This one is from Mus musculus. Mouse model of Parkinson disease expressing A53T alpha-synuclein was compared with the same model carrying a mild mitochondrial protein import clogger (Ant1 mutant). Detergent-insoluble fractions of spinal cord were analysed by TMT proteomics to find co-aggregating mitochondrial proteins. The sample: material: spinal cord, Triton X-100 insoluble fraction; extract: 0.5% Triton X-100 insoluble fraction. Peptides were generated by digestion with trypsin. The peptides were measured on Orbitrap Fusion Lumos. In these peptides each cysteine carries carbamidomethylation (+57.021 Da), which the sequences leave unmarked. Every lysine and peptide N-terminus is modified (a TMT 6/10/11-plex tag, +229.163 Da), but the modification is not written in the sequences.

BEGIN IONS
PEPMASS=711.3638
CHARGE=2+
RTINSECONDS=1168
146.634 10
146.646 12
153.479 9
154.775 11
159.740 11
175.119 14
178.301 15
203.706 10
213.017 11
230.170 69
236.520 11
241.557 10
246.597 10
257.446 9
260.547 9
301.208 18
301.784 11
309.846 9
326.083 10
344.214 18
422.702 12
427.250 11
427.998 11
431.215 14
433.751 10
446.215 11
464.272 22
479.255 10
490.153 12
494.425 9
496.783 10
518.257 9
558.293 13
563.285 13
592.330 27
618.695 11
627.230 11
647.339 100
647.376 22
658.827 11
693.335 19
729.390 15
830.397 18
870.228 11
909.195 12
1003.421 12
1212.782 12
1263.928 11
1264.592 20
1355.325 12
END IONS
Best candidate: AYQHCVSTAR
Estimated probability: 99%
PTMs: only the fixed ones
Calculated monoisotopic mass: 1420.7084 Da
Precursor error: +3.3 ppm
Share of listed intensity explained: 26%
Bonds covered: 5 of 9
Measured neutral mass: 1420.713 Da
Fragment matches:
mz,ion
175.119,y1
230.170,cleaved tag
301.208,b1
464.272,b2
592.330,b3
693.335,y6
729.390,b4
830.397,y7